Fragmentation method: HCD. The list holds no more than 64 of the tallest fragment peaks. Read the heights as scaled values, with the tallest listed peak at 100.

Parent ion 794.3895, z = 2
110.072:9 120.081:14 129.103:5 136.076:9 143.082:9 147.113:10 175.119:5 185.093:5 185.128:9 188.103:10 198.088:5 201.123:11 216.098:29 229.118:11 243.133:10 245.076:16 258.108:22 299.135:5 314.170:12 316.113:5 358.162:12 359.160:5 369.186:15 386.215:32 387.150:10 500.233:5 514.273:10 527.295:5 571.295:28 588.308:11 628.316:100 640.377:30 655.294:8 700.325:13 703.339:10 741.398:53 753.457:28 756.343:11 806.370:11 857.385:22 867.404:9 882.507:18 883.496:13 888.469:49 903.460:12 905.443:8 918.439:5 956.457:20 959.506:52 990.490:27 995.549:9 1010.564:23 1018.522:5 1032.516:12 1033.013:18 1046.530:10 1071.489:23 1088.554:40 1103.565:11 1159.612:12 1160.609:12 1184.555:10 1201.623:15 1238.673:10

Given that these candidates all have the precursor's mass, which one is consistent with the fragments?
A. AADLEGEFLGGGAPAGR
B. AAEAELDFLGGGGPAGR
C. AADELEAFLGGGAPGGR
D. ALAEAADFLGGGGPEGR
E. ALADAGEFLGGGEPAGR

Candidate C. The matched b and y ions number 5 for A, 8 for B, 14 for C, 2 for D and 3 for E.

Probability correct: 99%
Annotated peaks: 628.316 -> y8 | 741.398 -> y9 | 959.506 -> y11 | 888.469 -> y10 | 1088.554 -> y12 | 386.215 -> y4 | 571.295 -> y7 | 258.108 -> b3 | 245.076 -> internal-DE | 1201.623 -> y13 | 369.186 -> y4-17 | 120.081 -> F immonium | 358.162 -> internal-DEL | 314.170 -> internal-LEA | 243.133 -> internal-EL | 387.150 -> b4 | 1184.555 -> b13-18 | 514.273 -> y6 | 143.082 -> b2 | 316.113 -> internal-ADE | 175.119 -> y1 | 500.233 -> b5